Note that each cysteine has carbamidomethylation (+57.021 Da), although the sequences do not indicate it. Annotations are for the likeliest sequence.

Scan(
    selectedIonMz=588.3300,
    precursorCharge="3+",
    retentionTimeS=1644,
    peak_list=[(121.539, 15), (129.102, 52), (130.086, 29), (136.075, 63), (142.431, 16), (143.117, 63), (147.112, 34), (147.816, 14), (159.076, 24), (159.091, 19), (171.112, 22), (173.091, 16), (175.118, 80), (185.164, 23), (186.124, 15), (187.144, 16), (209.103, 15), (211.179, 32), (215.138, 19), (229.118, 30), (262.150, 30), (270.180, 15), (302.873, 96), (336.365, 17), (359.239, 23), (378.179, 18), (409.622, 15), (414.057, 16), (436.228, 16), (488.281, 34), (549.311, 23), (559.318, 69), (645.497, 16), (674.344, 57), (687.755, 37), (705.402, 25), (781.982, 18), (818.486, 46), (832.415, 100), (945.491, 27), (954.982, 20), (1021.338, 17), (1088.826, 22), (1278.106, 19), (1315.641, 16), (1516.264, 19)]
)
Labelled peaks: a2 143.117, b2 171.112, y1 175.118, b3 270.180, y3 359.239, internal IAHN 436.228, y4 488.281, y5 559.318, y6 674.344, b7 705.402, b8 818.486, y8 832.415, y9 945.491
Candidates:
#1 GLVIAHNLLSADAELAR | 99%
PTMs: none; Theoretical neutral mass: 1761.9737 Da; Precursor mass error: -3.2 ppm; Backbone bonds with an ion: 10 of 16; Protein: Protein unc-45 homolog B (Unc45b, Q8CGY6); Location: 868-884; Protein's organism: Mus musculus; Neutral mass: 1761.968 Da; Order not shown by the fragments: G1-L2, I4-N7, S10-A11, L15-A16

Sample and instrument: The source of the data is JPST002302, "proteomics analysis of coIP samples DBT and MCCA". The sample originates from Mus musculus. Conditions of this sample: genotype: wild type; treatment: IgG control pull-down. The proteins had been digested by trypsin. Acquisition: HCD on Q Exactive.